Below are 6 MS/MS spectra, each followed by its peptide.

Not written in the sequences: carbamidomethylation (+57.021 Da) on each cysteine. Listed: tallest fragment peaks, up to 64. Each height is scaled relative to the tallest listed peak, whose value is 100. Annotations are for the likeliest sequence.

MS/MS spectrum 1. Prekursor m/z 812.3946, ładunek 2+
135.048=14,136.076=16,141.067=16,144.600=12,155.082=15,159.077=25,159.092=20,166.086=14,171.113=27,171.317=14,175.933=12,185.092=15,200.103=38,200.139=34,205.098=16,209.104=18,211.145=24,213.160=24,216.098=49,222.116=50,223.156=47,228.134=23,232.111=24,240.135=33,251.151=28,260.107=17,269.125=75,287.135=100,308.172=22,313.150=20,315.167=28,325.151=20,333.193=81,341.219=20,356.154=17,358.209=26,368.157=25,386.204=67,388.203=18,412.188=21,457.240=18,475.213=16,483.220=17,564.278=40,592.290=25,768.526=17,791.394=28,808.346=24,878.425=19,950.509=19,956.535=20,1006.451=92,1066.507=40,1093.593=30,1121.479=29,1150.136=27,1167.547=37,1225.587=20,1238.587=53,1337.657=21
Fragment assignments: 141.067 b2-H2O; 159.077 b2; 159.092 Imm-W; 205.098 y1; 269.125 b3-H2O; 287.135 b3; 315.167 int(SQV); 333.193 y2; 358.209 a4; 386.204 b4; 388.203 int(CVK); 457.240 b5; 592.290 y4; 791.394 y6; 878.425 y7; 1066.507 y9; 1167.547 y10; 1238.587 y11; 1337.657 y12
Best candidate: ASQVATSTSAQCVKW
Est. probability: 0.99
Other possibilities: none found
Modifications: only the fixed ones
Cleavages seen: 10 of 14
Protein match: Short/branched chain specific acyl-CoA dehydrogenase, mitochondrial (acdh-1, H2KZG6)
Precursor neutral mass: 1622.775 Da
Order not shown by the fragments: A1-S2, S7-T8, A10-Q11, C12-V13

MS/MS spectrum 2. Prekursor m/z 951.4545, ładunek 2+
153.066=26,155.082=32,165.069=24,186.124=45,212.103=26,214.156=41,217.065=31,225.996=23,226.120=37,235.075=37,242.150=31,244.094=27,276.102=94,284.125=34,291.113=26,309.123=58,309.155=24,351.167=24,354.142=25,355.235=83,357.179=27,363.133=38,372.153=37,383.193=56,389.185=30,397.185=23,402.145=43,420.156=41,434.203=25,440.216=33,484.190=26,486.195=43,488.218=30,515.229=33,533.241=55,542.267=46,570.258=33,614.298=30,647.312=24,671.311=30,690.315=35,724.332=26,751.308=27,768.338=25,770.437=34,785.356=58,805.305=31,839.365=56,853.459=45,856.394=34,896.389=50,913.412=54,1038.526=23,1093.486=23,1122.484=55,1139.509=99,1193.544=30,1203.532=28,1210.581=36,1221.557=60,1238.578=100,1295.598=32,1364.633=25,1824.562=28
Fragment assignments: 186.124 b2; 226.120 int(AGP); 284.125 int(GPE); 354.142 int(NQE-H2O); 355.235 y3-H2O; 363.133 int(SM[Oxidation]Q); 372.153 int(NQE); 383.193 int(GPEV); 389.185 int(M[Oxidation]QL); 397.185 b4-NH3; 420.156 int(GSM[Oxidation]Q); 486.195 int(NNQE); 542.267 b5; 570.258 b11(2+); 647.312 y6-NH3; 671.311 b6; 785.356 b7; 839.365 b8-NH3; 856.394 b8; 896.389 b9-NH3; 913.412 b9; 1122.484 b11-NH3; 1139.509 b11; 1210.581 a12; 1221.557 b12-NH3; 1238.578 b12; 1295.598 b13
Best candidate: GKNNQENAGPEVGSM[Oxidation]QLL
Est. probability: 0.99
Other possibilities: none found
Modifications: oxidation on M15
Cleavages seen: 9 of 17
Protein match: Nematode Specific Peptide family (nsph-2, Q94401)
Precursor neutral mass: 1900.894 Da
Order not shown by the fragments: G1-K2, N3-Q5, P10-E11, S14-L18

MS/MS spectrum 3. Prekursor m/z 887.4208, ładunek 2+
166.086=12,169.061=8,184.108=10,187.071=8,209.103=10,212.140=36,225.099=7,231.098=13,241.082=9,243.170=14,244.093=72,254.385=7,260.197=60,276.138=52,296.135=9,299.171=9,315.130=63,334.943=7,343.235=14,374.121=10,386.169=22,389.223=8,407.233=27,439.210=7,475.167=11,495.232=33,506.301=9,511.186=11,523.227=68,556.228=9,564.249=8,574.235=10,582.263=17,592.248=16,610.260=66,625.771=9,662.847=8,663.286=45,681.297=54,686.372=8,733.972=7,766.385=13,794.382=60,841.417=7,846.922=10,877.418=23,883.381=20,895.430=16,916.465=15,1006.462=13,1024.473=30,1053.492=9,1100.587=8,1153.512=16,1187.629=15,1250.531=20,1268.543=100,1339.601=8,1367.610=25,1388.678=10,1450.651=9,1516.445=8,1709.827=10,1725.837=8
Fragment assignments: 169.061 b2-H2O; 187.071 b2; 209.103 int(AH); 225.099 int(HS); 231.098 int(TE); 243.170 y2-NH3; 244.093 b3; 260.197 y2; 276.138 int(M[Oxidation]K); 296.135 int(AHS); 315.130 b4; 343.235 y3-CH4SO; 374.121 int(EED); 386.169 b5; 389.223 y3-H2O; 407.233 y3; 439.210 b10-H2O(2+); 475.167 int(TEED); 495.232 a6; 506.301 y4; 523.227 b6; 582.263 a7; 592.248 b7-H2O; 610.260 b7; 625.771 b13-H2O(2+); 663.286 b8-H2O; 681.297 b8; 686.372 y6-CH4SO; 766.385 a9; 794.382 b9; 877.418 b10-H2O; 895.430 b10; 916.465 y8-CH4SO; 1006.462 b11-H2O; 1024.473 b11; 1100.587 y10-CH4SO; 1153.512 b12; 1250.531 b13-H2O; 1268.543 b13; 1367.610 b14; 1388.678 y12; 1450.651 b15-CH4SO
Best candidate: [Acetyl]-SGGAAHSALTEEDVM[Oxidation]KL
Est. probability: 0.99
Other possibilities: none found
Modifications: acetylation on the N-terminus and oxidation on M15
Cleavages seen: 14 of 16
Protein match: Small ribosomal subunit protein uS2 (rps-0, P46769)
Precursor neutral mass: 1772.827 Da
Order not shown by the fragments: S1-G2, K16-L17

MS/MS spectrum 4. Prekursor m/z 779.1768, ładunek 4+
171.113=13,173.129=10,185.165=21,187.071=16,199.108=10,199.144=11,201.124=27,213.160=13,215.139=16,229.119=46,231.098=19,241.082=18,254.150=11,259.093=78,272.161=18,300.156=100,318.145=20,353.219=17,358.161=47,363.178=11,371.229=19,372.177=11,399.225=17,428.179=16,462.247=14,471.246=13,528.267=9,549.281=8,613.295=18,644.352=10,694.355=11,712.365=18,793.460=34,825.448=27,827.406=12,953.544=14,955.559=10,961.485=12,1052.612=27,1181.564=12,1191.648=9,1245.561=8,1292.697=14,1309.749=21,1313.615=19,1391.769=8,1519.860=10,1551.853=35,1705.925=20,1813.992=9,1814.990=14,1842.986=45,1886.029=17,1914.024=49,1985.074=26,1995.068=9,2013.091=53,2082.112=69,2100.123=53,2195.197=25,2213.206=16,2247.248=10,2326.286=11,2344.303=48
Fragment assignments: 187.071 b2; 272.161 a3; 300.156 b3; 358.161 int(VEE); 363.178 int(PGHA); 371.229 a4; 372.177 int(EEI); 399.225 b4; 428.179 int(PTGGD); 462.247 int(PGHAV); 471.246 int(LVEE); 528.267 b5; 549.281 int(PGHAVS); 793.460 y8; 1191.648 y12; 1292.697 y13; 1391.769 y14; 1519.860 y15; 2247.248 y23; 2326.286 y24-H2O; 2344.303 y24
Best candidate: ADLVEEIPTGGDGKVIKVTGVQNPGHAVSIL
Est. probability: 0.90
Other possibilities: none found
Modifications: none
Cleavages seen: 11 of 30
Protein match: T-complex protein 1 subunit delta (cct-4, P47208)
Precursor neutral mass: 3112.678 Da
Order not shown by the fragments: A1-D2, E6-I7, T9-I16, G20-N23, P24-L31

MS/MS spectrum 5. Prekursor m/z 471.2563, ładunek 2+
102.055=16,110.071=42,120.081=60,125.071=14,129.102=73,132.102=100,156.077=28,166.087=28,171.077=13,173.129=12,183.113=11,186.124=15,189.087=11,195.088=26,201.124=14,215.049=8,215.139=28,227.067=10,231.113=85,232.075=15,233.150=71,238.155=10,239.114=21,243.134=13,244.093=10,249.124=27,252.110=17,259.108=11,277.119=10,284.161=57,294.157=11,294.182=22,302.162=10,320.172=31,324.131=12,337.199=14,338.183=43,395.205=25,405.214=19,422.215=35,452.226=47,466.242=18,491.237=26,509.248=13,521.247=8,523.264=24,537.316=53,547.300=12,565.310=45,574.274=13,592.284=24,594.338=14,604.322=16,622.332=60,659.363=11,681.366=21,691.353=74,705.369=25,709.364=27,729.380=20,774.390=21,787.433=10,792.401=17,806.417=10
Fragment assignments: 110.071 Imm-H; 132.102 y1; 173.129 a2; 183.113 b2-H2O; 201.124 b2; 215.139 y2-H2O; 233.150 y2; 252.110 int(HGG); 320.172 b3-H2O; 338.183 b3; 395.205 b4; 452.226 b5; 537.316 a6; 565.310 b6; 594.338 a7; 622.332 b7; 681.366 a8; 691.353 b8-H2O; 709.364 b8; 792.401 b9-H2O
Best candidate: VTHGGLGSTL
Est. probability: 0.99
Other possibilities: none found
Modifications: none
Cleavages seen: 8 of 9
Protein match: glucuronosyltransferase (ugt-1, Q17403)
Precursor neutral mass: 940.498 Da
Order not shown by the fragments: V1-T2

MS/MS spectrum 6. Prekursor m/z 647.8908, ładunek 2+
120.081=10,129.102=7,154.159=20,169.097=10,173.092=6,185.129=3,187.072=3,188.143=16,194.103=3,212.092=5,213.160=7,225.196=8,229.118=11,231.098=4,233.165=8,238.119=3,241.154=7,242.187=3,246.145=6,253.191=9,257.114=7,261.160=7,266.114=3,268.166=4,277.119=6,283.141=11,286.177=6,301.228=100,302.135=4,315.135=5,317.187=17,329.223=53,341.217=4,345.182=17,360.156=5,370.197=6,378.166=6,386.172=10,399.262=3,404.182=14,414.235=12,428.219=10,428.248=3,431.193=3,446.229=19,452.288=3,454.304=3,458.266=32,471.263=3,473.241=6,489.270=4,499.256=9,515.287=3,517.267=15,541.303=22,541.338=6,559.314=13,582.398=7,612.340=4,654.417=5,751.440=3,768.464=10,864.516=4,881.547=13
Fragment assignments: 187.072 b2; 229.118 y2-NH3; 246.145 y2; 317.187 y3; 414.235 y4; 428.248 b4; 541.338 b5; 654.417 b6; 751.440 b7-NH3; 768.464 b7; 864.516 b8-NH3; 881.547 b8
Best candidate: DAIKIINLPANL
Est. probability: 0.90
Other possibilities: none found
Modifications: none
Cleavages seen: 8 of 11
Protein match: ABC transporter, class E (abce-1, Q9U2K8)
Precursor neutral mass: 1293.767 Da
Order not shown by the fragments: D1-A2, I3-K4, N11-L12

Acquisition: Source organism: Caenorhabditis elegans. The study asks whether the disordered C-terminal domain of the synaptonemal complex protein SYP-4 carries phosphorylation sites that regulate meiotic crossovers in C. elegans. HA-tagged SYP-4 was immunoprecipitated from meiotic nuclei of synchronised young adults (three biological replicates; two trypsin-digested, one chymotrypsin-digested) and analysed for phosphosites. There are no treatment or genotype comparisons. Proteins were proteolysed with chymotrypsin.